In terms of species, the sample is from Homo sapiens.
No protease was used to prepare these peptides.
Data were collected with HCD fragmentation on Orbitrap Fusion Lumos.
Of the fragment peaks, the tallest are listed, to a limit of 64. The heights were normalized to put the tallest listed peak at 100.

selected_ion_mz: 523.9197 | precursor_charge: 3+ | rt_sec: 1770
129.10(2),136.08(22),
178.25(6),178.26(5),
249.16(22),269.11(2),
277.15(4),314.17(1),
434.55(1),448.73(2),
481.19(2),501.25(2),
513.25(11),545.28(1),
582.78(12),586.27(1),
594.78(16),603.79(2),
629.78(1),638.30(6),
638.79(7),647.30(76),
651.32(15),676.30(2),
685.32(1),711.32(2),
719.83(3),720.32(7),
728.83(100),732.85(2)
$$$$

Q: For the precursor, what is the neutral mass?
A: With 1.00728 as the proton mass, (m/z − 1.00728) × 3 = 1568.737 Da.

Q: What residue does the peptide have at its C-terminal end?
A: S, that is, serine.

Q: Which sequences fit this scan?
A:
#1 LYEYARRHPDYS (0.99)

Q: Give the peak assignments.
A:
ion	m/z
immonium Y	136.08
a2	249.16
y2	269.11
b2	277.15
y4	481.19
y8++	501.25
b8++	545.28
y9++	582.78
y10-H2O++	638.30
y10-NH3++	638.79
y10++	647.30
b10++	651.32
y11-H2O++	719.83
y11-NH3++	720.32
y11++	728.83
b11++	732.85

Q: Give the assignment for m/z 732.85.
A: You are looking at b11++ at m/z 732.85, which corresponds to the first 11 residues (LYEYARRHPDY), charge 2+.

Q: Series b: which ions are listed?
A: b2, b8, b10 and b11.

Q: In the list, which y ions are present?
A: y2, y4, y8, y9, y10 and y11.